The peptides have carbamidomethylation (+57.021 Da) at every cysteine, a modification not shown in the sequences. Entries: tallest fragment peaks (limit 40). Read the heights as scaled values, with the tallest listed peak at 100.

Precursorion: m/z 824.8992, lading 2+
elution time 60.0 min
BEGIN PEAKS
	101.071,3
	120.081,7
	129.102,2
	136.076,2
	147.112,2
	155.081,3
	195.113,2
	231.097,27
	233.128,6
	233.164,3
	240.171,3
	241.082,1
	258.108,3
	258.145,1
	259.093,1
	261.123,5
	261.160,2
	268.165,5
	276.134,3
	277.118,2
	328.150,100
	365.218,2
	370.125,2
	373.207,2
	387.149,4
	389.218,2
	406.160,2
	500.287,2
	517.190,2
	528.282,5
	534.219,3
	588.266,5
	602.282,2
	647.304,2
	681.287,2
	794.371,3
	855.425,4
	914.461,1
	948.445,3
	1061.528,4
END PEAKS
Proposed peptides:
1. LFQEEFPGIPYPPD - 0.99
Molecular formula: C80H109N15O23; Share of listed intensity explained: 91%; Bond coverage: 8 of 13; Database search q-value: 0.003; Precursor neutral mass: 1647.784 Da; Order taken from the database: L1-F2, P7-G8, P10-Y11, P13-D14
Fragment assignments: imm Q at 101.071, imm F at 120.081, imm Y at 136.076, int PG at 155.081, int PP at 195.113, y2 at 231.097, int PY-CO at 233.128, a2 at 233.164, int EE-H2O at 241.082, int QE at 258.108, int EE at 259.093, int PY at 261.123, b2 at 261.160, int PGI at 268.165, int FQ at 276.134, int EF at 277.118, y3 at 328.150, int PGIP at 365.218, int QEE at 387.149, b3 at 389.218, int EEF at 406.160, int PGIPY at 528.282, int FQEE at 534.219, y5 at 588.266, b5 at 647.304, b6 at 794.371, y8 at 855.425, b8 at 948.445, b9 at 1061.528

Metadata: Organism: Mus musculus. Enzyme used for proteolysis: trypsin. Acquired with HCD fragmentation.